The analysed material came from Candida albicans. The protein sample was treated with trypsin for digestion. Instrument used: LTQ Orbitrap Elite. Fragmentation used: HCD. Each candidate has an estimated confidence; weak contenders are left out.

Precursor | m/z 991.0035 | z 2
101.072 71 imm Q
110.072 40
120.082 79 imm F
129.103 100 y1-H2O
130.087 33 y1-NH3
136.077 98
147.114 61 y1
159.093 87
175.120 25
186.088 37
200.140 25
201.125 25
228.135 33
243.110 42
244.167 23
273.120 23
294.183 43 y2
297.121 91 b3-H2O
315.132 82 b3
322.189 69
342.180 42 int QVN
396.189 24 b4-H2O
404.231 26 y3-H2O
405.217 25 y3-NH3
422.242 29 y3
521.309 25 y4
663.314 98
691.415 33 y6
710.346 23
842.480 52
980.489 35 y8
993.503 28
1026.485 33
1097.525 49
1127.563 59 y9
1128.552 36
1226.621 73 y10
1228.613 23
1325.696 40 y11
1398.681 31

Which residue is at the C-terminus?
Lysine [K].

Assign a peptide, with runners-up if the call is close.
EGQVNQVVFC(cam)EGLVQFK [secure, 99%]

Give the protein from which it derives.
Uncharacterized protein (CAALFM_CR05750WA, Q59PS7), residues 304 to 320.

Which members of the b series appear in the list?
b3.

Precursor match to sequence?
The m/z calculates to 990.9960, so the error is +7.5 ppm.

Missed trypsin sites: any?
The peptide contains none.